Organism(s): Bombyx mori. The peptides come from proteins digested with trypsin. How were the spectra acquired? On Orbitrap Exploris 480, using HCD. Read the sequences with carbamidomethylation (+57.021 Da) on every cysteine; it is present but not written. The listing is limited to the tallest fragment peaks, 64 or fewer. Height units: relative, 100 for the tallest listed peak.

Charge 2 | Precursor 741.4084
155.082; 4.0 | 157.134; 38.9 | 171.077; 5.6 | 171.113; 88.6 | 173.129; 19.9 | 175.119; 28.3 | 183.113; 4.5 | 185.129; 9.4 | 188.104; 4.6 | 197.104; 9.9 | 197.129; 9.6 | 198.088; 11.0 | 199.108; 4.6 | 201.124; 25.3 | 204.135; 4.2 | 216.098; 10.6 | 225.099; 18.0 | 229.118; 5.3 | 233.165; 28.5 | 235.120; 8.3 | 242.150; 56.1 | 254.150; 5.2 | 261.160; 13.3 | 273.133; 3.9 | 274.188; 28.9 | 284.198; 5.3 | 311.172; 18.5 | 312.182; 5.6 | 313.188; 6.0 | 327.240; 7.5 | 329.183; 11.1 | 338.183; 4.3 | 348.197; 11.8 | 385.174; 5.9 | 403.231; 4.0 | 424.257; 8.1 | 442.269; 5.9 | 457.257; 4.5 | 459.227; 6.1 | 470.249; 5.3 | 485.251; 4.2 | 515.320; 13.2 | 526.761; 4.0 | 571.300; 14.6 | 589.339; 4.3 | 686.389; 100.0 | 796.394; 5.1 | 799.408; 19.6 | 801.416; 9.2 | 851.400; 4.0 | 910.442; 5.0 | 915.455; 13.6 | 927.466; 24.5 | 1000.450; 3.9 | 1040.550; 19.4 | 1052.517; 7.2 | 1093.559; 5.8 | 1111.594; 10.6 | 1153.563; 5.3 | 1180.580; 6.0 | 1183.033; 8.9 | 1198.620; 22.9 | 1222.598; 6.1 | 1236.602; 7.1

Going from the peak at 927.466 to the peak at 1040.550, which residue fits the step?
The gap amounts to 113.084; the matching residue is leucine or isoleucine (L/I) at residue mass 113.084.

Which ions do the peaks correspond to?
{"175.119": "y1 +R", "312.182": "y2 +H", "470.249": "y4 +SA", "571.300": "y5 +T", "799.408": "y7 +LD", "927.466": "y8 +Q", "1040.550": "y9 +L", "1111.594": "y10 +A", "1198.620": "y11 +S", "171.113": "b2 +GL", "284.198": "b3 +I", "442.269": "b5 +SA", "910.442": "y8-NH3", "424.257": "b5-H2O", "313.188": "internal ALQ"}

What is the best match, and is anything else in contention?
- GLISALQLDTSAHR, probability 0.99